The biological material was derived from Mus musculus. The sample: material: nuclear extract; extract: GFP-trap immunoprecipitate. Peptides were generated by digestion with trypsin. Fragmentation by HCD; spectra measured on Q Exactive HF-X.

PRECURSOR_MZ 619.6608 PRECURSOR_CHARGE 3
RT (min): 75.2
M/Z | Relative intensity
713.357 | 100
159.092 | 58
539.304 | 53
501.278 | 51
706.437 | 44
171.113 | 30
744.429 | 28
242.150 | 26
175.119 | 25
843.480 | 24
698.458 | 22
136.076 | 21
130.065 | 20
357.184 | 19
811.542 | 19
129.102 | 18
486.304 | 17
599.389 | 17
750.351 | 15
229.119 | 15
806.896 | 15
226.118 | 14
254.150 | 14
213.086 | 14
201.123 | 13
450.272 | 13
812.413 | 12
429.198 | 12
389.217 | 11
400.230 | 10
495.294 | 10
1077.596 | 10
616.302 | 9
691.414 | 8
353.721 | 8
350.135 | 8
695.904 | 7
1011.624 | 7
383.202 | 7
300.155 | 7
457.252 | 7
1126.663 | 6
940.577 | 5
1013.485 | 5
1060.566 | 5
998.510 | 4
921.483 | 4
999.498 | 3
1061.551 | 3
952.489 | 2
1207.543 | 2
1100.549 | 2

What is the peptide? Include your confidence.
LQFLAGQTWVPDTPQR (99%)

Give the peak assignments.
159.092 immonium W, 175.119 y1, 242.150 b2, 357.184 y6++, 383.202 y3-NH3, 389.217 b3, 400.230 y3, 501.278 y4, 616.302 y5, 713.357 y6, 998.510 y8
Another precursor seems to contribute: IDAELVLPTIR/2 at m/z 620.37, with 229.119 b2, 300.155 b3, 429.198 b4, 486.304 y4, 599.389 y5, 698.458 y6, 811.542 y7, 940.577 y8, 1011.624 y9